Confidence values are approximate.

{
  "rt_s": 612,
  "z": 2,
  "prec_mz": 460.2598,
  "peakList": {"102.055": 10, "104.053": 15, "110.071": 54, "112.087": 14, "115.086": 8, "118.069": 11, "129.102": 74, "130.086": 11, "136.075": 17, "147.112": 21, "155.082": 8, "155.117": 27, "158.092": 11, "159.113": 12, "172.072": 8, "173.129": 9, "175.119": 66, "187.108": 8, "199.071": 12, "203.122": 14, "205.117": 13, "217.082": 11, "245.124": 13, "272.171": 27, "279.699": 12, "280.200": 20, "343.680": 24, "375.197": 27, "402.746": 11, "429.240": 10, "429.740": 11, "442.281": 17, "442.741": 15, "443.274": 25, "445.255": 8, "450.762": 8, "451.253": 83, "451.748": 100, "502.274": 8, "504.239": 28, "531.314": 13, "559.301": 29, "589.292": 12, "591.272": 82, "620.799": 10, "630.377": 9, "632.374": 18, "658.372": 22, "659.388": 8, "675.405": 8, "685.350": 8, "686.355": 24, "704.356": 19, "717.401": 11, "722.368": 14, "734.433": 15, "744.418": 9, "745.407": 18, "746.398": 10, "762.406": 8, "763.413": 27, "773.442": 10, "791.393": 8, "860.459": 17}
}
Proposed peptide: RMTGIVSR
Chance of being right: 99%
Formula: C37H70N14O11S
Precursor mass error: -2.0 ppm
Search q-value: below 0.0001
From protein: Phosphomethylpyrimidine synthase (thiC, B2UN46)
Residues the ladder does not order: T3-I5
Fragment annotation: 104.053 = immonium M | 112.087 = immonium R-NH3 | 158.092 = y1-NH3 | 175.119 = y1 | 245.124 = y2-NH3 | 451.253 = prec-H2O++ | 451.748 = prec-NH3++ | 559.301 = b5 | 630.377 = a6 | 632.374 = y6 | 658.372 = b6 | 745.407 = b7 | 746.398 = y7-NH3 | 763.413 = y7

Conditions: The analysed material came from Akkermansia muciniphila ATCC BAA-835. Recorded for this sample: strain: MucT (ATCC BAA-835); material: cells; medium: basal medium; treatment: vehicle control; time: 21 h. The proteins underwent trypsin digestion. Fragmentation by HCD; spectra measured on Orbitrap Exploris 480.